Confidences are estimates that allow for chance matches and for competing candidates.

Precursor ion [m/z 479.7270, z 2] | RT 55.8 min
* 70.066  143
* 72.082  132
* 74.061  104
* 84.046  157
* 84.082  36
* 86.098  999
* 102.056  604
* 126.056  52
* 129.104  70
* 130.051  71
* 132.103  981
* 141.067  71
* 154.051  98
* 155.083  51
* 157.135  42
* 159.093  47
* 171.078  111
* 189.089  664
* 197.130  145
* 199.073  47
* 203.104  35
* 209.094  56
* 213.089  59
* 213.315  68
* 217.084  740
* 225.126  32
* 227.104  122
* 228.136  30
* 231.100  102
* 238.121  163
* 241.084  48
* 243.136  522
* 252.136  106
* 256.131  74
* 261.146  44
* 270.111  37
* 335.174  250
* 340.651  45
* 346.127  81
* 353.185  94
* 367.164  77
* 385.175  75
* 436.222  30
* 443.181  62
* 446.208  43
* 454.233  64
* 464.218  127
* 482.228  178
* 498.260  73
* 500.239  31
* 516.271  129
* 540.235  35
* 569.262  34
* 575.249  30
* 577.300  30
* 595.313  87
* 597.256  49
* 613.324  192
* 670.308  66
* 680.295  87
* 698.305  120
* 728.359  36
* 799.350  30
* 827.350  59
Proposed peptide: SEEPPGTEL - 99%
Molecular formula: C40H63N9O18
Share of listed intensity explained: 80%
Bonds covered: 7 of 8
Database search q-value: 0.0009
Protein match: Selenocysteine insertion sequence-binding protein 2 (SECISBP2, Q96T21)
Protein positions: 597-605
Taxon: Homo sapiens
Precursor neutral mass: 957.439 Da
Ion assignments: 70.066: imm P; 74.061: imm T; 84.046: imm E-H2O; 86.098: imm L/I; 102.056: imm E; 132.103: y1; 155.083: internal PG; 189.089: a2; 199.073: b2-H2O; 203.104: internal TE-CO; 209.094: internal EP-H2O; 213.089: internal TE-H2O; 217.084: b2; 227.104: internal EP; 231.100: internal TE; 238.121: internal PGT-H2O; 243.136: y2-H2O; 252.136: internal PPG; 256.131: internal PGT; 261.146: y2; 346.127: b3; 353.185: internal PPGT; 385.175: internal PGTE; 443.181: b4; 482.228: internal PPGTE; 498.260: y5-H2O; 516.271: y5; 540.235: b5; 569.262: a6; 595.313: y6-H2O; 597.256: b6; 613.324: y6; 670.308: a7; 680.295: b7-H2O; 698.305: b7; 799.350: a8; 827.350: b8

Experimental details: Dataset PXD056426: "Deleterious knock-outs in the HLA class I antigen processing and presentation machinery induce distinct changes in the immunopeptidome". Derived from Homo sapiens. These are peptides measured without any protease digest. Recorded with HCD fragmentation (instrument: Q Exactive HF).